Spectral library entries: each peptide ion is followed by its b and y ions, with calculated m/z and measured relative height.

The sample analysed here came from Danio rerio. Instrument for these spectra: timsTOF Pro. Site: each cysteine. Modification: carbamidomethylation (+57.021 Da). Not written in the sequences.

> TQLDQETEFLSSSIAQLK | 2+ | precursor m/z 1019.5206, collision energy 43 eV
-----
230.114[653] "b2",
260.197[906] "y2",
343.198[773] "b3",
388.255[599] "y3",
458.225[240] "b4",
459.293[653] "y4",
572.377[346] "y5",
586.283[346] "b5",
659.409[999] "y6",
715.326[879] "b6",
746.441[533] "y7",
816.373[613] "b7",
833.473[906] "y8",
945.416[293] "b8",
946.557[813] "y9",
1093.625[266] "y10",
1205.568[306] "b10",
1222.668[466] "y11",
1292.600[240] "b11",
1323.715[400] "y12"
-----

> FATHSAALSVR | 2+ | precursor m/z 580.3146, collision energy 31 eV
-----
219.113[7] "b2",
274.187[23] "y2",
320.160[21] "b3",
361.219[53] "y3",
457.219[52] "b4",
474.303[53] "y4",
544.251[76] "b5",
545.341[135] "y5",
615.289[41] "b6",
616.378[368] "y6",
686.326[54] "b7",
703.410[999] "y7",
799.410[93] "b8",
840.469[193] "y8",
886.442[38] "b9",
941.516[57] "y9",
1012.553[51] "y10"
-----

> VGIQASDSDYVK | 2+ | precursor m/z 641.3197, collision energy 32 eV
-----
246.181[726] "y2",
270.181[597] "b3",
398.240[739] "b4",
409.245[558] "y3",
469.277[454] "b5",
524.271[441] "y4",
556.309[260] "b6",
611.304[558] "y5",
726.330[999] "y6",
813.362[480] "y7",
873.395[584] "b9",
884.400[661] "y8",
1012.458[389] "y9",
1182.564[337] "y11"
-----

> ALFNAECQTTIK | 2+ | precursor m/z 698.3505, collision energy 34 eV
-----
260.197[402] "y2",
332.197[714] "b3",
361.245[714] "y3",
446.240[739] "b4",
462.292[376] "y4",
517.277[545] "b5",
590.351[675] "y5",
646.320[402] "b6",
750.381[649] "y6",
879.424[999] "y7",
950.461[649] "y8",
1064.504[791] "y9",
1211.573[649] "y10"
-----